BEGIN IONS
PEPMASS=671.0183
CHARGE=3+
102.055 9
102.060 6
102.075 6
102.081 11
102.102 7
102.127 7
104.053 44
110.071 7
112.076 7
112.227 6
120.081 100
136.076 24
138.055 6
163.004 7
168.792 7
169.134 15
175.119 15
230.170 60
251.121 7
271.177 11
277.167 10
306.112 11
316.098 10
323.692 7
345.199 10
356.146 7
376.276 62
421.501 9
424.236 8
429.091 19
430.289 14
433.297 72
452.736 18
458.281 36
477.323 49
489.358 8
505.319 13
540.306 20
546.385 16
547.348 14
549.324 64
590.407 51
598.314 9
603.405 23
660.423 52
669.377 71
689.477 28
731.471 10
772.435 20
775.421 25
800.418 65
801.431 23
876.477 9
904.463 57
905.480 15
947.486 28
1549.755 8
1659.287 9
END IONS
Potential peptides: {"[+229.1629]-DIPNMFMDSAGGLGK[+229.1629]": "very high"}
Elemental formula: C82[13C]8H145N19[15N]2O26S2 | Monoisotopic mass: 2010.0320 Da | Precursor mass error: +0.5 ppm | Matched intensity: 49% | Cleavages seen: 10 of 14 | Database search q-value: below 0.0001 | Protein's organism: Rattus norvegicus | Neutral mass: 2010.033 Da | Residues whose order the peaks leave open: P3-N4, M7-A10
Matched peaks:
m/z 376.276: y1
m/z 433.297: y2
m/z 546.385: y3
m/z 603.405: y4
m/z 660.423: y5
m/z 345.199: b1
m/z 458.281: b2
m/z 669.377: b4
m/z 800.418: b5
m/z 947.486: b6
m/z 430.289: a2
m/z 104.053: imm M
m/z 120.081: imm F
m/z 230.170: cleaved tag

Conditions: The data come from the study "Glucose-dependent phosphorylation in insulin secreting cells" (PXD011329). Organism(s): Rattus norvegicus. Experimental condition: strain: INS-1E; material: cell lysate; medium: Krebs-Ringer bicarbonate HEPES buffer; multiplexed conditions: high glucose 16.7 mM and low glucose 2.5 mM at 5, 30 and 60 min. The enzyme used for digestion was trypsin. Measured on LTQ Orbitrap Elite.